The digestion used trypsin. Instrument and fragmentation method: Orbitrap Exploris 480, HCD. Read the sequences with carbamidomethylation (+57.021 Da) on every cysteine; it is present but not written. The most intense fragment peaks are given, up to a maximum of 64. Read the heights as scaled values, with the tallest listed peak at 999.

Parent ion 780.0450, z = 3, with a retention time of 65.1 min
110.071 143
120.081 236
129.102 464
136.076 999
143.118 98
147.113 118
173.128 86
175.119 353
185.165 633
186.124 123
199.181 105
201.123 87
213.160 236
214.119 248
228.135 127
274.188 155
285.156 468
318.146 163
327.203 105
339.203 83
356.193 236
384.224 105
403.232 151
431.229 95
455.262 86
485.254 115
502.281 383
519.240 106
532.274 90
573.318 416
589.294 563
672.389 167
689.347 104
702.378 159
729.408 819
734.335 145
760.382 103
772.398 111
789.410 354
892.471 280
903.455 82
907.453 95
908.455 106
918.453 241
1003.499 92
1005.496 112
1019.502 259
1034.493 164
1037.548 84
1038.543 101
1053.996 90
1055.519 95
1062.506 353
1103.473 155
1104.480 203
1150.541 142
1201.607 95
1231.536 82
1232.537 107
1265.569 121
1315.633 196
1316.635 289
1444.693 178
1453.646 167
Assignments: 175.119 is y1+ | 274.188 is y2+ | 403.232 is y3+ | 532.274 is y4+ | 589.294 is y5+ | 702.378 is y6+ | 789.410 is y7+ | 918.453 is y8+ | 1019.502 is y9+ | 1150.541 is y10+ | 1265.569 is y11+ | 1453.646 is y13+ | 214.119 is b2+ | 285.156 is b3+ | 384.224 is b4+ | 455.262 is b5+ | 772.398 is b8+ | 1053.996 is y20-H2O++ | 186.124 is a2+ | 318.146 is PGY internal | 339.203 is AVAP internal | 356.193 is NAVA internal | 431.229 is PGYI internal | 136.076 is Y immonium
Top candidate: VNAVAPGYISTDMTESLGEEVR (confidence 99%)
Modifications: none | Calculated monoisotopic mass: 2337.1158 Da | Error: -1.1 ppm | Backbone bonds with an ion: 17 of 21 | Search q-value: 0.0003 | Precursor neutral mass: 2337.113 Da | Residues whose order the peaks leave open: V1-N2, P6-Y8, S10-T11
Probably mixed in: VINYLRDYYDQYGVAPMVR, charge 3, m/z 779.06; its peaks: 213.160 is b2+ | 327.203 is b3+ | 502.281 is y4+ | 573.318 is y5+ | 672.389 is y6+ | 729.408 is y7+ | 892.471 is y8+ | 1037.548 is b8+ | 1315.633 is b10+